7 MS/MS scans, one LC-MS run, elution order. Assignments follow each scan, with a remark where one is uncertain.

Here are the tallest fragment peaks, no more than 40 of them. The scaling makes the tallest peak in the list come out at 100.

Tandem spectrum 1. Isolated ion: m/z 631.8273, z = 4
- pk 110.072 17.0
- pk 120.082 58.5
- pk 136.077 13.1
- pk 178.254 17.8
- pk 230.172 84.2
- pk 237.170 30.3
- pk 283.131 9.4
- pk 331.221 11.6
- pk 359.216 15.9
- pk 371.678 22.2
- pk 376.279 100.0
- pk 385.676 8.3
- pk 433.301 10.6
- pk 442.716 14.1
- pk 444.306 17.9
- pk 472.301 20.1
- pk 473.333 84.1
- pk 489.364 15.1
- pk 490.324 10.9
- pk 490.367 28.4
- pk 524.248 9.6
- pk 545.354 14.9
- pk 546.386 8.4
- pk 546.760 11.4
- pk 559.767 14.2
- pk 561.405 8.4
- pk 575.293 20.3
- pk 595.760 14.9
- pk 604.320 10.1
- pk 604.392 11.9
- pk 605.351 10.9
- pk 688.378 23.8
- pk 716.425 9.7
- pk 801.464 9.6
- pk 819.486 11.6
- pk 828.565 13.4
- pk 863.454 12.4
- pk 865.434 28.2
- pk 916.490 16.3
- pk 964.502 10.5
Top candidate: (+229.16)-SEELLDM(+15.99)SIHTDNSSFPK(+229.16) 75%; else (+229.16)-SEELLDMSIH(+15.99)TDNSSFPK(+229.16) 15%
Localization is not certain.
Protein's organism: Desulfitobacterium hafniense; Neutral mass: 2523.280 Da
Interpreted peaks (first sequence):
- pk 110.072 17.0 [Imm-H]
- pk 120.082 58.5 [Imm-F]
- pk 136.077 13.1 [unassigned]
- pk 178.254 17.8 [unassigned]
- pk 230.172 84.2 [intact tag]
- pk 237.170 30.3 [y2²⁺]
- pk 283.131 9.4 [unassigned]
- pk 331.221 11.6 [unassigned]
- pk 359.216 15.9 [unassigned]
- pk 371.678 22.2 [unassigned]
- pk 376.279 100.0 [y1]
- pk 385.676 8.3 [unassigned]
- pk 433.301 10.6 [unassigned]
- pk 442.716 14.1 [unassigned]
- pk 444.306 17.9 [unassigned]
- pk 472.301 20.1 [unassigned]
- pk 473.333 84.1 [y2]
- pk 489.364 15.1 [unassigned]
- pk 490.324 10.9 [unassigned]
- pk 490.367 28.4 [unassigned]
- pk 524.248 9.6 [unassigned]
- pk 545.354 14.9 [unassigned]
- pk 546.386 8.4 [unassigned]
- pk 546.760 11.4 [unassigned]
- pk 559.767 14.2 [unassigned]
- pk 561.405 8.4 [unassigned]
- pk 575.293 20.3 [b3]
- pk 595.760 14.9 [unassigned]
- pk 604.320 10.1 [unassigned]
- pk 604.392 11.9 [unassigned]
- pk 605.351 10.9 [unassigned]
- pk 688.378 23.8 [b4]
- pk 716.425 9.7 [unassigned]
- pk 801.464 9.6 [b5]
- pk 819.486 11.6 [unassigned]
- pk 828.565 13.4 [unassigned]
- pk 863.454 12.4 [unassigned]
- pk 865.434 28.2 [unassigned]
- pk 916.490 16.3 [b6]
- pk 964.502 10.5 [unassigned]

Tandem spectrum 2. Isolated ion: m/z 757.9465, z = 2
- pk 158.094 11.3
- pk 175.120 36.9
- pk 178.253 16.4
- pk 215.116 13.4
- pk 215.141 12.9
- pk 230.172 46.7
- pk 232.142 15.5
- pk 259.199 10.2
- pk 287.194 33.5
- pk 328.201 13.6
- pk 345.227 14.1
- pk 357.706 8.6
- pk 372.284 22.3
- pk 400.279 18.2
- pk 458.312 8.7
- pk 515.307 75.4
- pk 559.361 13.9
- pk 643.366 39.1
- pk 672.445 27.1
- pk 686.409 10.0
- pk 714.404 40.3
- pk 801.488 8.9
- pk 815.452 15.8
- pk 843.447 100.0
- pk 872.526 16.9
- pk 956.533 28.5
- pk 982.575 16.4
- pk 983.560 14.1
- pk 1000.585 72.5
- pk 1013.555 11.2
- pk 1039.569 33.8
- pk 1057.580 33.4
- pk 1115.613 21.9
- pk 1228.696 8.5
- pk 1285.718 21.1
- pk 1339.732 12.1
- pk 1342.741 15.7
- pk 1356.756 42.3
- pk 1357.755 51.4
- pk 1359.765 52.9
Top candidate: (+229.16)-GIDQAEITIIGR 99%
Monoisotopic mass: 1513.8667 Da; Protein's organism: Desulfitobacterium hafniense; Neutral mass: 1513.878 Da
Interpreted peaks:
- pk 158.094 11.3 [y1-NH3]
- pk 175.120 36.9 [y1]
- pk 178.253 16.4 [unassigned]
- pk 215.116 13.4 [y2-NH3]
- pk 215.141 12.9 [int IT]
- pk 230.172 46.7 [intact tag]
- pk 232.142 15.5 [y2]
- pk 259.199 10.2 [a1]
- pk 287.194 33.5 [b1]
- pk 328.201 13.6 [y3-NH3]
- pk 345.227 14.1 [y3]
- pk 357.706 8.6 [unassigned]
- pk 372.284 22.3 [a2]
- pk 400.279 18.2 [b2]
- pk 458.312 8.7 [y4]
- pk 515.307 75.4 [b3]
- pk 559.361 13.9 [y5]
- pk 643.366 39.1 [b4]
- pk 672.445 27.1 [y6]
- pk 686.409 10.0 [a5]
- pk 714.404 40.3 [b5]
- pk 801.488 8.9 [y7]
- pk 815.452 15.8 [a6]
- pk 843.447 100.0 [b6]
- pk 872.526 16.9 [y8]
- pk 956.533 28.5 [b7]
- pk 982.575 16.4 [y9-H2O]
- pk 983.560 14.1 [y9-NH3]
- pk 1000.585 72.5 [y9]
- pk 1013.555 11.2 [unassigned]
- pk 1039.569 33.8 [b8-H2O]
- pk 1057.580 33.4 [b8]
- pk 1115.613 21.9 [y10]
- pk 1228.696 8.5 [y11]
- pk 1285.718 21.1 [unassigned]
- pk 1339.732 12.1 [unassigned]
- pk 1342.741 15.7 [unassigned]
- pk 1356.756 42.3 [unassigned]
- pk 1357.755 51.4 [unassigned]
- pk 1359.765 52.9 [unassigned]

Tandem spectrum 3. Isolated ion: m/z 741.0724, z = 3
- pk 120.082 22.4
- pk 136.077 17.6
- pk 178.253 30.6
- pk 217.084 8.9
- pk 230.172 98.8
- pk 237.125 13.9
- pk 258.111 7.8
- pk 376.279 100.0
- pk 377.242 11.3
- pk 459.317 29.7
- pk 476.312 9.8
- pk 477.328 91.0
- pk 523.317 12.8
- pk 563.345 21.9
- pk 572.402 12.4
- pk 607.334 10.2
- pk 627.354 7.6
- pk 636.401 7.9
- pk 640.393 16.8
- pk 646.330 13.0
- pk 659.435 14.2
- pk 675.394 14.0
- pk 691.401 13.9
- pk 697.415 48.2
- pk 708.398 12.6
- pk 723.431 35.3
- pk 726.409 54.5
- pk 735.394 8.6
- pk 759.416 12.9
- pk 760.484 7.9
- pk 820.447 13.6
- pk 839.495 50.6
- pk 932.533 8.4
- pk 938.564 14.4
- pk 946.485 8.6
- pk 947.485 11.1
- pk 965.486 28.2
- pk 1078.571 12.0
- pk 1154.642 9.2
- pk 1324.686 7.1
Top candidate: (+229.16)-FVSYIVTDAGDTSLM(+15.99)K(+229.16) 99%
Monoisotopic mass: 2220.1754 Da; Protein's organism: Desulfitobacterium hafniense; Neutral mass: 2220.195 Da
Interpreted peaks:
- pk 120.082 22.4 [Imm-F]
- pk 136.077 17.6 [Imm-Y]
- pk 178.253 30.6 [unassigned]
- pk 217.084 8.9 [int TD]
- pk 230.172 98.8 [intact tag]
- pk 237.125 13.9 [unassigned]
- pk 258.111 7.8 [unassigned]
- pk 376.279 100.0 [y1]
- pk 377.242 11.3 [b1]
- pk 459.317 29.7 [y2-CH4SO]
- pk 476.312 9.8 [b2]
- pk 477.328 91.0 [unassigned]
- pk 523.317 12.8 [y2]
- pk 563.345 21.9 [b3]
- pk 572.402 12.4 [y3-CH4SO]
- pk 607.334 10.2 [unassigned]
- pk 627.354 7.6 [unassigned]
- pk 636.401 7.9 [y3]
- pk 640.393 16.8 [unassigned]
- pk 646.330 13.0 [unassigned]
- pk 659.435 14.2 [y4-CH4SO]
- pk 675.394 14.0 [unassigned]
- pk 691.401 13.9 [unassigned]
- pk 697.415 48.2 [unassigned]
- pk 708.398 12.6 [b4-H2O]
- pk 723.431 35.3 [y4]
- pk 726.409 54.5 [b4]
- pk 735.394 8.6 [prec-NH3³⁺]
- pk 759.416 12.9 [unassigned]
- pk 760.484 7.9 [y5-CH4SO]
- pk 820.447 13.6 [unassigned]
- pk 839.495 50.6 [b5]
- pk 932.533 8.4 [y7-CH4SO]
- pk 938.564 14.4 [b6]
- pk 946.485 8.6 [unassigned]
- pk 947.485 11.1 [unassigned]
- pk 965.486 28.2 [unassigned]
- pk 1078.571 12.0 [unassigned]
- pk 1154.642 9.2 [b8]
- pk 1324.686 7.1 [unassigned]

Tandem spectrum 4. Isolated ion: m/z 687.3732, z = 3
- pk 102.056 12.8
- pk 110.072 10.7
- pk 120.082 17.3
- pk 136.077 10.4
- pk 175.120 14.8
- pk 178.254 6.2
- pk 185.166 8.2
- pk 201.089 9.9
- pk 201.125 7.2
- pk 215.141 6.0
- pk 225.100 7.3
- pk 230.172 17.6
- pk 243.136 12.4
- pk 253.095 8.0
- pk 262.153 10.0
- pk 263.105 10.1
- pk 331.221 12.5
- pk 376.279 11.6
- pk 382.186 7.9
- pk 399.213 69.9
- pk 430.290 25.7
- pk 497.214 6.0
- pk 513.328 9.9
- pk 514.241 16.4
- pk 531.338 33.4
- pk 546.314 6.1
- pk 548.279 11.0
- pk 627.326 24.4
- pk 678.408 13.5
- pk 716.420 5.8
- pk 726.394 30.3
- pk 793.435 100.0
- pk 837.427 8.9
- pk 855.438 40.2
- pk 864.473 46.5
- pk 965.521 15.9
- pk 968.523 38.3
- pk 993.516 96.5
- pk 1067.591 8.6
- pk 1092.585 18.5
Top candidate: (+229.16)-TVTFDAEVLEVIN(+0.98)HSR 99%
Monoisotopic mass: 2059.0789 Da; Protein's organism: Desulfitobacterium hafniense; Neutral mass: 2059.098 Da
Interpreted peaks:
- pk 102.056 12.8 [Imm-E]
- pk 110.072 10.7 [Imm-H]
- pk 120.082 17.3 [Imm-F]
- pk 136.077 10.4 [unassigned]
- pk 175.120 14.8 [y1]
- pk 178.254 6.2 [unassigned]
- pk 185.166 8.2 [unassigned]
- pk 201.089 9.9 [int AE]
- pk 201.125 7.2 [int VT]
- pk 215.141 6.0 [int LE-CO]
- pk 225.100 7.3 [int HS]
- pk 230.172 17.6 [intact tag]
- pk 243.136 12.4 [int LE]
- pk 253.095 8.0 [int N(+0.98)H]
- pk 262.153 10.0 [y2]
- pk 263.105 10.1 [int FD]
- pk 331.221 12.5 [b1]
- pk 376.279 11.6 [unassigned]
- pk 382.186 7.9 [y3-NH3]
- pk 399.213 69.9 [y3]
- pk 430.290 25.7 [b2]
- pk 497.214 6.0 [y4-NH3]
- pk 513.328 9.9 [b3-H2O]
- pk 514.241 16.4 [y4]
- pk 531.338 33.4 [b3]
- pk 546.314 6.1 [unassigned]
- pk 548.279 11.0 [unassigned]
- pk 627.326 24.4 [y5]
- pk 678.408 13.5 [b4]
- pk 716.420 5.8 [unassigned]
- pk 726.394 30.3 [y6]
- pk 793.435 100.0 [b5]
- pk 837.427 8.9 [y7-H2O]
- pk 855.438 40.2 [y7]
- pk 864.473 46.5 [b6]
- pk 965.521 15.9 [a7]
- pk 968.523 38.3 [y8]
- pk 993.516 96.5 [b7]
- pk 1067.591 8.6 [y9]
- pk 1092.585 18.5 [b8]

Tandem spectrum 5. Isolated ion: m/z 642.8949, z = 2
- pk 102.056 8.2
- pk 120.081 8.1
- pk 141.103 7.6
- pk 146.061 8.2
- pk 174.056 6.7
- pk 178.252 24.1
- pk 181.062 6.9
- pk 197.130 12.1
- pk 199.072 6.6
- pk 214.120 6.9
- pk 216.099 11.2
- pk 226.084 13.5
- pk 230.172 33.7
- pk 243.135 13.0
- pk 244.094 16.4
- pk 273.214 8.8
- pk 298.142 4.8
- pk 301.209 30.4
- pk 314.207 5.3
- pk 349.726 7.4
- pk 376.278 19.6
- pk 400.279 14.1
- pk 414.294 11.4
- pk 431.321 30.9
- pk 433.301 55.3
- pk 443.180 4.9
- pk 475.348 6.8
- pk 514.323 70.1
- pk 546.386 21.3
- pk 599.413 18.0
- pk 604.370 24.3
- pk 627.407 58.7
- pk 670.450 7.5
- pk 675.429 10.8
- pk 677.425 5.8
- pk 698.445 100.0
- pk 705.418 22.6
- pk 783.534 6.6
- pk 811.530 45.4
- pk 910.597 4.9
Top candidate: (+229.16)-AVNIALVNEL 99%
Monoisotopic mass: 1283.7652 Da; Protein's organism: Desulfitobacterium hafniense; Neutral mass: 1283.775 Da
Interpreted peaks:
- pk 102.056 8.2 [Imm-E]
- pk 120.081 8.1 [unassigned]
- pk 141.103 7.6 [unassigned]
- pk 146.061 8.2 [unassigned]
- pk 174.056 6.7 [unassigned]
- pk 178.252 24.1 [unassigned]
- pk 181.062 6.9 [unassigned]
- pk 197.130 12.1 [unassigned]
- pk 199.072 6.6 [unassigned]
- pk 214.120 6.9 [int VN]
- pk 216.099 11.2 [int NE-CO]
- pk 226.084 13.5 [int NE-H2O]
- pk 230.172 33.7 [intact tag]
- pk 243.135 13.0 [y2-H2O]
- pk 244.094 16.4 [int NE]
- pk 273.214 8.8 [a1]
- pk 298.142 4.8 [unassigned]
- pk 301.209 30.4 [b1]
- pk 314.207 5.3 [unassigned]
- pk 349.726 7.4 [unassigned]
- pk 376.278 19.6 [unassigned]
- pk 400.279 14.1 [b2]
- pk 414.294 11.4 [unassigned]
- pk 431.321 30.9 [unassigned]
- pk 433.301 55.3 [unassigned]
- pk 443.180 4.9 [unassigned]
- pk 475.348 6.8 [unassigned]
- pk 514.323 70.1 [b3]
- pk 546.386 21.3 [unassigned]
- pk 599.413 18.0 [a4]
- pk 604.370 24.3 [unassigned]
- pk 627.407 58.7 [b4]
- pk 670.450 7.5 [a5]
- pk 675.429 10.8 [unassigned]
- pk 677.425 5.8 [unassigned]
- pk 698.445 100.0 [b5]
- pk 705.418 22.6 [unassigned]
- pk 783.534 6.6 [a6]
- pk 811.530 45.4 [b6]
- pk 910.597 4.9 [b7]

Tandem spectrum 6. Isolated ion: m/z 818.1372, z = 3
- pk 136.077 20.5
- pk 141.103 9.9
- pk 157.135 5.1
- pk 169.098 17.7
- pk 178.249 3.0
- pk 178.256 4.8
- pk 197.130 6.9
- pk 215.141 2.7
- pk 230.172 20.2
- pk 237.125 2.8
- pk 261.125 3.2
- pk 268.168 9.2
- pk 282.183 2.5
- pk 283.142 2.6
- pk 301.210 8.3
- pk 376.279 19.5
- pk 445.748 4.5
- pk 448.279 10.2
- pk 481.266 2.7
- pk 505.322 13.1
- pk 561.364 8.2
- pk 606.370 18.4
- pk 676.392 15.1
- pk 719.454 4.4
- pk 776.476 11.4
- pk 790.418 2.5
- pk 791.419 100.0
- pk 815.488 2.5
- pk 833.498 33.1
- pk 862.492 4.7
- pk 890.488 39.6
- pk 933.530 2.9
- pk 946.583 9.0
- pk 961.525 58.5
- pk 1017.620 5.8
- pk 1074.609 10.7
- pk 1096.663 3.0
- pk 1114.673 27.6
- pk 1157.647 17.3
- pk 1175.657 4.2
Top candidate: (+229.16)-AFLN(+0.98)DVAITYPAIGGLTEK(+229.16) 99%
Monoisotopic mass: 2451.3667 Da; Protein's organism: Desulfitobacterium hafniense; Neutral mass: 2451.390 Da
Interpreted peaks:
- pk 136.077 20.5 [Imm-Y]
- pk 141.103 9.9 [int PA-CO]
- pk 157.135 5.1 [unassigned]
- pk 169.098 17.7 [int PA]
- pk 178.249 3.0 [unassigned]
- pk 178.256 4.8 [unassigned]
- pk 197.130 6.9 [int IT-H2O]
- pk 215.141 2.7 [int IT]
- pk 230.172 20.2 [intact tag]
- pk 237.125 2.8 [unassigned]
- pk 261.125 3.2 [int YP]
- pk 268.168 9.2 [unassigned]
- pk 282.183 2.5 [int PAI]
- pk 283.142 2.6 [unassigned]
- pk 301.210 8.3 [b1]
- pk 376.279 19.5 [y1]
- pk 445.748 4.5 [unassigned]
- pk 448.279 10.2 [b2]
- pk 481.266 2.7 [unassigned]
- pk 505.322 13.1 [y2]
- pk 561.364 8.2 [b3]
- pk 606.370 18.4 [y3]
- pk 676.392 15.1 [b4]
- pk 719.454 4.4 [y4]
- pk 776.476 11.4 [y5]
- pk 790.418 2.5 [unassigned]
- pk 791.419 100.0 [b5]
- pk 815.488 2.5 [y6-H2O]
- pk 833.498 33.1 [y6]
- pk 862.492 4.7 [a6]
- pk 890.488 39.6 [b6]
- pk 933.530 2.9 [a7]
- pk 946.583 9.0 [y7]
- pk 961.525 58.5 [b7]
- pk 1017.620 5.8 [y8]
- pk 1074.609 10.7 [b8]
- pk 1096.663 3.0 [y9-H2O]
- pk 1114.673 27.6 [y9]
- pk 1157.647 17.3 [b9-H2O]
- pk 1175.657 4.2 [b9]

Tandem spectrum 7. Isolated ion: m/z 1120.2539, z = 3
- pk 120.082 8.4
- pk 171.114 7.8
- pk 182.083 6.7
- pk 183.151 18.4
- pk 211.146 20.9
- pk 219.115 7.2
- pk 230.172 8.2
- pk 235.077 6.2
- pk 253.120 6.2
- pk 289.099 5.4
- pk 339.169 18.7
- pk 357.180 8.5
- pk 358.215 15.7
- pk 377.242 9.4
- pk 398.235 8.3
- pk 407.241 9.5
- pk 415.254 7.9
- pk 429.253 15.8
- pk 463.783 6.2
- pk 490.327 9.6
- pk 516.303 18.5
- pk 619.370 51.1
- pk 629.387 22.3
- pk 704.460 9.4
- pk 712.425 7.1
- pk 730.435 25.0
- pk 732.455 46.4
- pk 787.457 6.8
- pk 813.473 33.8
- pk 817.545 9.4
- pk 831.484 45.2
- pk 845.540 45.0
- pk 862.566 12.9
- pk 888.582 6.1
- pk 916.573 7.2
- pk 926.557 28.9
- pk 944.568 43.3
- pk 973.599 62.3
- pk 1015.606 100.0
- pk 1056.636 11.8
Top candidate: (+229.16)-NATLTTIAPTGTISM(+15.99)IC(+57.02)GASSGVEPLFAVAY 60%; else (+229.16)-NATLTTIAPTGTISMIC(+57.02)GASSGVEP(+15.99)LFAVAY 15%; else (+229.16)-NATLTTIAP(+15.99)TGTISMIC(+57.02)GASSGVEPLFAVAY 15%
Localization is not certain.
Protein's organism: Desulfitobacterium hafniense; Neutral mass: 3357.740 Da
Interpreted peaks (first sequence):
- pk 120.082 8.4 [Imm-F]
- pk 171.114 7.8 [int AV]
- pk 182.083 6.7 [y1]
- pk 183.151 18.4 [int PL-CO]
- pk 211.146 20.9 [int PL]
- pk 219.115 7.2 [int FA]
- pk 230.172 8.2 [intact tag]
- pk 235.077 6.2 [int SM(+15.99)]
- pk 253.120 6.2 [y2]
- pk 289.099 5.4 [int C(+57.02)GA]
- pk 339.169 18.7 [unassigned]
- pk 357.180 8.5 [int PTGT]
- pk 358.215 15.7 [int PLF]
- pk 377.242 9.4 [unassigned]
- pk 398.235 8.3 [unassigned]
- pk 407.241 9.5 [unassigned]
- pk 415.254 7.9 [b2]
- pk 429.253 15.8 [int PLFA]
- pk 463.783 6.2 [unassigned]
- pk 490.327 9.6 [unassigned]
- pk 516.303 18.5 [b3]
- pk 619.370 51.1 [unassigned]
- pk 629.387 22.3 [b4]
- pk 704.460 9.4 [unassigned]
- pk 712.425 7.1 [b5-H2O]
- pk 730.435 25.0 [b5]
- pk 732.455 46.4 [unassigned]
- pk 787.457 6.8 [unassigned]
- pk 813.473 33.8 [b6-H2O]
- pk 817.545 9.4 [unassigned]
- pk 831.484 45.2 [b6]
- pk 845.540 45.0 [unassigned]
- pk 862.566 12.9 [unassigned]
- pk 888.582 6.1 [unassigned]
- pk 916.573 7.2 [a7]
- pk 926.557 28.9 [b7-H2O]
- pk 944.568 43.3 [b7]
- pk 973.599 62.3 [unassigned]
- pk 1015.606 100.0 [b8]
- pk 1056.636 11.8 [unassigned]

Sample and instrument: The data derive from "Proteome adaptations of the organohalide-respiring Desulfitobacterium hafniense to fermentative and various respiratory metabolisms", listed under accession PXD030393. Sample: Desulfitobacterium hafniense DCB-2. Sample details: strain: DCB-2; material: cells; extract: OFF-Gel peptide fraction; fraction: 01. Enzyme used for proteolysis: trypsin. Data were collected with HCD fragmentation on Orbitrap Fusion Lumos.